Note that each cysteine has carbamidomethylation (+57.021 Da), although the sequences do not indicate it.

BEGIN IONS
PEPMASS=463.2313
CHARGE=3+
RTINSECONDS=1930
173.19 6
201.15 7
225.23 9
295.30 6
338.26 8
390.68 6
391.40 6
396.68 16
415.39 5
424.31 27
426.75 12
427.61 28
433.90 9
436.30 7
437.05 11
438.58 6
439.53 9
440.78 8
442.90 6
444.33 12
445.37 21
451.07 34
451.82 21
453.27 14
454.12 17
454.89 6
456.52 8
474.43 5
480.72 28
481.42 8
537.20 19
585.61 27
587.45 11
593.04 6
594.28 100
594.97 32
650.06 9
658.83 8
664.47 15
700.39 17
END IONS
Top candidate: AENLLHDHYGGR[Label:13C(6)]
Match probability: 0.99
Formula: C53[13C]6H88N20O19
Monoisotopic mass: 1386.6736 Da
Backbone bonds with an ion: 6 of 11
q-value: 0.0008
Protein: GDP-fucose protein O-fucosyltransferase 2 (Pofut2, Q8VHI3)
Position in protein: 220-231
Species: Mus musculus
Measured neutral mass: 1386.672 Da
Peaks accounted for:
mz,ion
173.19,a2+
201.15,b2+
295.30,y3+
424.31,y7++
480.72,y8++
537.20,y9++
594.28,y10++
658.83,y11++

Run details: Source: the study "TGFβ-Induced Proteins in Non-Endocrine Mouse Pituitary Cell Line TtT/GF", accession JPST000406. Sample source (organism): Mus musculus. Sample conditions: strain: TtT/GF; material: cultured cells; silac mix: vehicle (light) and TGFβ (heavy); fraction: fraction 13. Enzymatic digestion was performed using trypsin. Run on LTQ Orbitrap. Expect fragment mass errors of up to 0.5 m/z.